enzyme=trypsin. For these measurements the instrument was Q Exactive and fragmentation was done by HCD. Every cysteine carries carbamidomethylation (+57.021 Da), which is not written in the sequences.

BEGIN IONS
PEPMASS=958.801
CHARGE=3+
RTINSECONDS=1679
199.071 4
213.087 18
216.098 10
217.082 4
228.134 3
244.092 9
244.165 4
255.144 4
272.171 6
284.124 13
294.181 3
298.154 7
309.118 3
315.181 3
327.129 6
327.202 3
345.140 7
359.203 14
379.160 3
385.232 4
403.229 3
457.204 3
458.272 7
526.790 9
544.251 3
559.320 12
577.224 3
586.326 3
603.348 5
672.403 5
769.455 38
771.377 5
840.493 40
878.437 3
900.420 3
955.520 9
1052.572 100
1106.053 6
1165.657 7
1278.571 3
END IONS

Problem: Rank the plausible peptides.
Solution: WKNDAGVESQYSTDQLPDAPLTVSPR
How sure: secure, 99%

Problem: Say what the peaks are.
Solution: internal ES-H2O (199.071), internal PD (213.087), internal SQ (216.098), internal ES (217.082), internal AGV (228.134), internal DQ (244.092), y2-NH3 (255.144), y2 (272.171), internal PDA (284.124), b2-NH3 (298.154), b2 (315.181), internal ESQ-H2O (327.129), internal ESQ (345.140), y3 (359.203), internal SQY (379.160), y7^2+ (385.232), y4 (458.272), y10^2+ (526.790), b4 (544.251), y5 (559.320), y6 (672.403), y7 (769.455), b7 (771.377), y8 (840.493), b8 (900.420), y9 (955.520), y10 (1052.572), y11 (1165.657), b11 (1278.571)